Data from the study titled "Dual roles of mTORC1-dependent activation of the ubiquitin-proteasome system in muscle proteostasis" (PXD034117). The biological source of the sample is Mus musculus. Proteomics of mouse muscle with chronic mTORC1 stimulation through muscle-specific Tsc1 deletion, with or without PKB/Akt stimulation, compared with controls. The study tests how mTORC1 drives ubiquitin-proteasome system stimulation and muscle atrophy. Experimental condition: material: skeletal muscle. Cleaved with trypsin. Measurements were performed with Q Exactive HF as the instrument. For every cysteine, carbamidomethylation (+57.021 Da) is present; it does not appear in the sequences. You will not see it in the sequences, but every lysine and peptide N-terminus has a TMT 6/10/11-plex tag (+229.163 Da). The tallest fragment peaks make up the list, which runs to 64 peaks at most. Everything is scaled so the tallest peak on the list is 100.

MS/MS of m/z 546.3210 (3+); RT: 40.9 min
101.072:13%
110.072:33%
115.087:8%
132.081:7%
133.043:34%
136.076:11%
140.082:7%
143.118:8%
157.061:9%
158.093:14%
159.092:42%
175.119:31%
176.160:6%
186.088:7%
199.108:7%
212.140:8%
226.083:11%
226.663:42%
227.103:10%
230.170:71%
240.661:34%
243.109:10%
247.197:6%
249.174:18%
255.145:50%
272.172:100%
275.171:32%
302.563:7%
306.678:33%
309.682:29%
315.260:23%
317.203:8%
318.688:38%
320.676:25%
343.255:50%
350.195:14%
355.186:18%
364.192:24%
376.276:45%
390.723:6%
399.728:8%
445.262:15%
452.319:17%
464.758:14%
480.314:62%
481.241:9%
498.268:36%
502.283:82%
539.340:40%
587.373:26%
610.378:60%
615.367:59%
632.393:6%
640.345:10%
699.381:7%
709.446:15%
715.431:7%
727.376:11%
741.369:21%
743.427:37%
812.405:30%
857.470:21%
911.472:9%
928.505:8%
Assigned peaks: y1 +K (376.276); y2 +Y (539.340); y3 +A (610.378); y4 +V (709.446); b1 +S (317.203); b2 +Q (445.262); b3 +G (502.283); b4 +L (615.367); b5 +Q (743.427); b6 +N (857.470); b7 +A (928.505); b7-NH3 (911.472); a4 (587.373); a5 (715.431); Imm-Q (101.072); Imm-Y (136.076); intact tag (230.170)
Hits:
1. SQGLQNAVAYK - almost certain, 99%
Monoisotopic mass: 1635.9350 Da
Intensity explained: 34%
Bond coverage: 10 of 10
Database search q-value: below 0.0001
Residues whose order the peaks leave open: none
Looks chimeric with: LHCSVAGWPEPR/3 at m/z 546.62, with y1 (175.119); y2 (272.172); b2 (480.314); y4 (498.268); b3 (640.345); b4 (727.376); y6 (741.369); y7 (812.405)